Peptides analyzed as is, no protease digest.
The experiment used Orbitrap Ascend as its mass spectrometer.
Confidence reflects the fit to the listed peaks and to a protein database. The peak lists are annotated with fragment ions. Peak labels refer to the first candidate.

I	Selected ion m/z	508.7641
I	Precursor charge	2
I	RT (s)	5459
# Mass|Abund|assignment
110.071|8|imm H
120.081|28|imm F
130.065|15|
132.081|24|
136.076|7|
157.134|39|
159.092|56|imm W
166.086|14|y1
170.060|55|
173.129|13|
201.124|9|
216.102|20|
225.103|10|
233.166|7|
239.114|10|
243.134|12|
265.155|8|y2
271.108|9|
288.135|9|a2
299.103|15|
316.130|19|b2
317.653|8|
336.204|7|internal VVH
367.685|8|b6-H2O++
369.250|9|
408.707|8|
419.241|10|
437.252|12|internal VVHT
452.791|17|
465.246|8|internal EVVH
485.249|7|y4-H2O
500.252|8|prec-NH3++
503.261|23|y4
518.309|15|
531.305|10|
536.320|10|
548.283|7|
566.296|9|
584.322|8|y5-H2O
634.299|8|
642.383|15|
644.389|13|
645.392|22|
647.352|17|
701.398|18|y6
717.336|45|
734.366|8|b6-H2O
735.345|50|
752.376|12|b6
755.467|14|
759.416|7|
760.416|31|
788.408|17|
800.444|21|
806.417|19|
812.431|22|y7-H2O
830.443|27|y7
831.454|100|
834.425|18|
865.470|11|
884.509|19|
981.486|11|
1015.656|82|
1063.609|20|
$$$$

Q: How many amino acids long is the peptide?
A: Number of residues: 8.

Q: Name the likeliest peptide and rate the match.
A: WEVVHTVF (0.99)

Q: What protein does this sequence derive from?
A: Hemicentin-1 (HMCN1, Q96RW7), residues 4 to 11.

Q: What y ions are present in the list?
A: y1, y2, y4, y6 and y7.